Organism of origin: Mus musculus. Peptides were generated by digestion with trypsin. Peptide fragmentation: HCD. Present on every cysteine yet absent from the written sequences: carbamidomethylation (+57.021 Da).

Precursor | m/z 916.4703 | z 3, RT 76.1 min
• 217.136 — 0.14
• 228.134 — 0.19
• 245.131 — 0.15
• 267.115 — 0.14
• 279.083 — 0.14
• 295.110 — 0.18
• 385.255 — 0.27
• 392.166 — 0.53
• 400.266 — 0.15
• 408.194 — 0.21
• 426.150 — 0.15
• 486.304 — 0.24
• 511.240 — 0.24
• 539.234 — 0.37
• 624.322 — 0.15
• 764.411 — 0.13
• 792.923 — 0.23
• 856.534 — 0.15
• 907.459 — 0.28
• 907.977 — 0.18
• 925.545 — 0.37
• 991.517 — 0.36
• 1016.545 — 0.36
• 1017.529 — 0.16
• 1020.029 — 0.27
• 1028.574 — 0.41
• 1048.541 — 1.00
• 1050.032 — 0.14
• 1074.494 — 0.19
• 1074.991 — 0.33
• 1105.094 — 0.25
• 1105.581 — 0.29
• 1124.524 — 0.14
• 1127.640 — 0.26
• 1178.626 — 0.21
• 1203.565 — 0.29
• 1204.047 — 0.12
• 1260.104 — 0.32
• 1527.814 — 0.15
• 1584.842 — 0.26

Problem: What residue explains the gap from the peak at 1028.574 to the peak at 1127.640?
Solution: The interval measures 99.066 and matches valine (V), residue mass 99.068.

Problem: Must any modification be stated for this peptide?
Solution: Yes: oxidation on M3 and oxidation on M15.

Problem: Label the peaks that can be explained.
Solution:
- 385.26: y3
- 486.30: y4
- 856.53: y7
- 1028.57: y9
- 1127.64: y10
- 1527.81: y14
- 764.41: y14^2
- 1584.84: y15
- 792.92: y15^2
- 991.52: y19^2
- 1020.03: y20^2
- 1048.54: y21^2
- 1105.09: y22^2
- 1178.63: y23^2
- 245.13: b2
- 392.17: b3
- 539.23: b4
- 1016.55: y21-CH4SO^2
- 1203.57: b12-NH3
- 217.14: a2
- 511.24: a4
- 228.13: internal-IGG
- 267.12: internal-M[Oxidation]F-CO
- 279.08: internal-MM[Oxidation]
- 295.11: internal-M[Oxidation]F
- 408.19: internal-M[Oxidation]FI
- 426.15: internal-MM[Oxidation]F

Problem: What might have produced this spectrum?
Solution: IMM[Oxidation]FIGGPATQGPGM[Oxidation]VVGDELKTPIR, 95%

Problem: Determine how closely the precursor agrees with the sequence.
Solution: +1.3 ppm, based on a calculated m/z of 916.4691.

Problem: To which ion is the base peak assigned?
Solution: m/z 1048.541 is labelled y21^2, which refers to the last 21 residues (GGPATQGPGMVVGDELKTPIR), charge 2+.